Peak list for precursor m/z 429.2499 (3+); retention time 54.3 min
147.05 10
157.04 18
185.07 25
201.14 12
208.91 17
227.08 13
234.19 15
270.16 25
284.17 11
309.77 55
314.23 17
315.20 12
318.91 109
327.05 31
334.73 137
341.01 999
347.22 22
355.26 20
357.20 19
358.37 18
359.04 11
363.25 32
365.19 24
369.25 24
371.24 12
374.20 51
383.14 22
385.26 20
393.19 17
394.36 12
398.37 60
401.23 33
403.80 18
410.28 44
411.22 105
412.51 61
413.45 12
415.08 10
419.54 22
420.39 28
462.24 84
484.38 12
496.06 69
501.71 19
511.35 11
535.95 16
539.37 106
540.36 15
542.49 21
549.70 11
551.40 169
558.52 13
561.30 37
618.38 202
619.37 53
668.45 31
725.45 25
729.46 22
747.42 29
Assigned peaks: y_3 +ISK at 347.22, y_4 +D at 462.24, y_5 +V at 561.30, y_6 +G at 618.38, y_6²⁺ at 309.77, y_7 +E at 747.42, y_7²⁺ at 374.20, y_11²⁺ at 551.40, b_2 +AL at 185.07, b_6 at 539.37, b_6²⁺ at 270.16, b_7 +E at 668.45, b_7²⁺ at 334.73, b_8 +G at 725.45, b_8²⁺ at 363.25, b_6 M+1 at 540.36, y_6 M+1 at 619.37
Potential peptides:
1. ALVAALEGVDISK - secure
Chemical formula: C57H100N14O19; Calculated monoisotopic mass: 1284.7289 Da; Error: -0.8 ppm; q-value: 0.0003

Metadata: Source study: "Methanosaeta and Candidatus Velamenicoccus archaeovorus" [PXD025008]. Experimental condition: run type: fraction series; organism: Methanosaeta and Candidatus Velamenicoccus archaeovorus (enrichment culture); material: cells; medium: methanogenic medium with limonene as carbon source; fraction: gel slice 10. enzyme=trypsin. Fragmentation: CID; instrument: LTQ Orbitrap Velos. Fragment m/z values are accurate only to about 0.5.